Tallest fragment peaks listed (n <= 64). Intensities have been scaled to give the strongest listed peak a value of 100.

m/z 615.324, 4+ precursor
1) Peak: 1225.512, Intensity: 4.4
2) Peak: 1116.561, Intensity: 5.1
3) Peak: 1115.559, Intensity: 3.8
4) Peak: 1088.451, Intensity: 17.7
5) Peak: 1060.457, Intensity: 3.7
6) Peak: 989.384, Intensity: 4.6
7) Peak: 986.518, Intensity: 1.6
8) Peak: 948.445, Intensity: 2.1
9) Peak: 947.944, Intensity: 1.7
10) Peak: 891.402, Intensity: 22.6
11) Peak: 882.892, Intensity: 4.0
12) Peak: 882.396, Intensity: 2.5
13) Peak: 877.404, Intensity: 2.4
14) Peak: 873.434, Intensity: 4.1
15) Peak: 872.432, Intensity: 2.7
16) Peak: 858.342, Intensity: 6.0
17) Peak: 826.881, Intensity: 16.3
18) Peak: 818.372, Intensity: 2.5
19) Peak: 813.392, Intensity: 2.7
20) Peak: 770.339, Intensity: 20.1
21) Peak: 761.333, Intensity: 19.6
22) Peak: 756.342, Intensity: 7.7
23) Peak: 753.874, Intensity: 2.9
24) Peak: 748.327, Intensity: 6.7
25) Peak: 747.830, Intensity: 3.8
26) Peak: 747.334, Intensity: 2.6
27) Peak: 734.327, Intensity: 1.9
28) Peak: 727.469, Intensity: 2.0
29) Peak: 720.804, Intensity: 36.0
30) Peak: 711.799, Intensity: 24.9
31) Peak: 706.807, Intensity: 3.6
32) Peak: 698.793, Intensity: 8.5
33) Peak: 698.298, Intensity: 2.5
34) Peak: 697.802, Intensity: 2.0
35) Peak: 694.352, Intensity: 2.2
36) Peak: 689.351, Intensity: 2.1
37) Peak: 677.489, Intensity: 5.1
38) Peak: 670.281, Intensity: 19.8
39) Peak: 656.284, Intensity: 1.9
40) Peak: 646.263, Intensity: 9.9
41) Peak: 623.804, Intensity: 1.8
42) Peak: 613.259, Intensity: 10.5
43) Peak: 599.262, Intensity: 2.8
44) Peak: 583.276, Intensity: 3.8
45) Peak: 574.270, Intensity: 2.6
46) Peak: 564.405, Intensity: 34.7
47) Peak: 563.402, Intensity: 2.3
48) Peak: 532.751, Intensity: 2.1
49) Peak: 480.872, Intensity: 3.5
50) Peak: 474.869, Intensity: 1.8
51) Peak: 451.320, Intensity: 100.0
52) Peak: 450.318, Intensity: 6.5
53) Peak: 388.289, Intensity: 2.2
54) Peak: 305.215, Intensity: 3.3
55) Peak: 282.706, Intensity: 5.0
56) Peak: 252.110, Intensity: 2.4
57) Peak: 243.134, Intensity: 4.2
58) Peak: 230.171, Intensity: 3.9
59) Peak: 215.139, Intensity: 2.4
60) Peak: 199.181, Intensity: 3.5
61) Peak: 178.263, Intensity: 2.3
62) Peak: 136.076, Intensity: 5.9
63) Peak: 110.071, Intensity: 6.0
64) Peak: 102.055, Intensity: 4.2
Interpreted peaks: imm E = 102.055; imm H = 110.071; internal-LE-CO = 215.139; internal-LE = 243.134; internal-HN = 252.110; y2 2+ = 282.706; tag ion = 305.215; y1 = 451.320; b12 3+ = 480.872; y2 = 564.405; b10 2+ = 613.259; b5 = 646.263; b11 2+ = 670.281; y3 = 677.489; b12-H2O 2+ = 711.799; b12 2+ = 720.804; b13-H2O 2+ = 761.333; b13 2+ = 770.339; b14-NH3 2+ = 818.372; b14 2+ = 826.881; b7 = 858.342; b15-H2O 2+ = 882.396; b15-NH3 2+ = 882.892; b15 2+ = 891.402; b16 2+ = 947.944; b16 2+ 13C = 948.445; b8 = 989.384; a9 = 1060.457; b9 = 1088.451; b10 = 1225.512
Sequences that fit:
#1 C[+57.0215]DVRDPDMVHNTVLELIK[+304.2071] (prob. 99%)
Mods: carbamidomethylation on C1 and a TMTpro tag on K18
Calculated mass: 2457.2681 Da
Explained intensity: 78%
Backbone bonds with an ion: 12 of 17
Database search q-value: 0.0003
Precursor neutral mass: 2457.267 Da
Order not shown by the fragments: C1-D5, P6-D7

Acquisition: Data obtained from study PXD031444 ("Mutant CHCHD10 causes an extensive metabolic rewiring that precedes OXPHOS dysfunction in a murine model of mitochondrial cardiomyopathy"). The sample was sourced from Mus musculus. Conditions of this sample: material: heart. The digestion used trypsin. Fragmentation: HCD; instrument: Orbitrap Fusion Lumos.